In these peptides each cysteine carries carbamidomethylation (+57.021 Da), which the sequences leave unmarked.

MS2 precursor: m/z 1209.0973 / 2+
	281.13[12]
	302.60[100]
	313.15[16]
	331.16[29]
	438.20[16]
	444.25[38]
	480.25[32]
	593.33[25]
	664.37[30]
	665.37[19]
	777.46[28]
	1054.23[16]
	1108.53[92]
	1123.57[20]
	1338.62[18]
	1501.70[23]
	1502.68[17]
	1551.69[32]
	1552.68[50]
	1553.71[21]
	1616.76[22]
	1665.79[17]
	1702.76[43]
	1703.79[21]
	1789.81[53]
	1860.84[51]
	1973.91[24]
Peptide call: TTQLLASSNYQSACDLALSAFR
Probability correct: 99%
Close rivals: none
Modified residues: only the fixed ones
Elemental formula: C103H165N29O36S
Mass error: +4.5 ppm
Intensity explained: 50%
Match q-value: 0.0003
Protein: Nephrocystin 3-like N-terminal domain-containing protein (ASPBRDRAFT_211648, A0A1L9U3L0)
Residues: 1709-1730
Precursor neutral mass: 2416.180 Da
Ions assigned: y4 = 480.25; y5 +L = 593.33; y6 +A = 664.37; y7 +L = 777.46; y10 +ACD = 1123.57; y12 +QS = 1338.62; y13 +Y = 1501.70; y15 +SN = 1702.76; y16 +S = 1789.81; y17 +A = 1860.84; y18 +L = 1973.91; b3 +TTQ = 331.16; b4 +L = 444.25; b3-H2O = 313.15

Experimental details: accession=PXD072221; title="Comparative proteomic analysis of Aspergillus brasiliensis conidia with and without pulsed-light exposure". In terms of species, the sample is from Aspergillus brasiliensis CBS 101740. The sample: strain: CBS 101740; material: conidia; treatment: untreated control; dose: 0 J/cm2. Proteolysis was carried out with trypsin. Acquired on Q Exactive HF.